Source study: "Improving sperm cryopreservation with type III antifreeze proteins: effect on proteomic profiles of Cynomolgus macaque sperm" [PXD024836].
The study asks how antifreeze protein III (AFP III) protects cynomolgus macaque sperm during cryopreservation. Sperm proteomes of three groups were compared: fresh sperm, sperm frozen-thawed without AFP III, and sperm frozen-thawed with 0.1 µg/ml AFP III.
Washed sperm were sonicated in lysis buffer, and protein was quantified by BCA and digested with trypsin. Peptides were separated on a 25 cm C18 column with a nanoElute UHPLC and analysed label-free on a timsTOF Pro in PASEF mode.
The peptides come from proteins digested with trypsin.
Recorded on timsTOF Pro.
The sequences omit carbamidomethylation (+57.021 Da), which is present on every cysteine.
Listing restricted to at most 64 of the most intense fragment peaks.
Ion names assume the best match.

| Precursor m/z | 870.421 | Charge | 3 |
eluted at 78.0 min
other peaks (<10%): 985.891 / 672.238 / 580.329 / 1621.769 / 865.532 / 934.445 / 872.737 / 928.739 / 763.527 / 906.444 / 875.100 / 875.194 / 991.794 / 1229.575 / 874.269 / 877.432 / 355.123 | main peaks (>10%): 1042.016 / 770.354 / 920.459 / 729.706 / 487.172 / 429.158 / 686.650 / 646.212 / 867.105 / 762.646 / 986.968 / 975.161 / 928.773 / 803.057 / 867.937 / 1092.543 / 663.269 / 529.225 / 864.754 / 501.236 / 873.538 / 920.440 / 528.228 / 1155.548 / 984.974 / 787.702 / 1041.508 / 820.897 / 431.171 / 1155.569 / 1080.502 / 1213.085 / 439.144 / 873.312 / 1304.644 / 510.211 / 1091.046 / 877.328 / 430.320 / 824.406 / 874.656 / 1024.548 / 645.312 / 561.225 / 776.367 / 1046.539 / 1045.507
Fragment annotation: 429.158 (b4), 510.211 (b5-H2O), 528.228 (b5), 770.354 (b7), 864.754 (prec-NH3^3), 867.937 (y17-H2O^2), 920.459 (y18^2), 984.974 (y19^2), 1041.508 (y20^2), 1046.539 (y11), 1091.046 (y21^2), 1155.569 (y22^2), 1213.085 (y23^2), 1621.769 (y16-H2O)
Top hit: SPDEVLESIYGLMEGKDPATTGATK, probability 90%
PTMs: none
Formula: C112H181N27O42S
Calculated mass: 2608.2578 Da
Intensity explained: 26%
Measured neutral mass: 2608.241 Da
Residues whose order the peaks leave open: S1-P2, S8-E14, G15-K25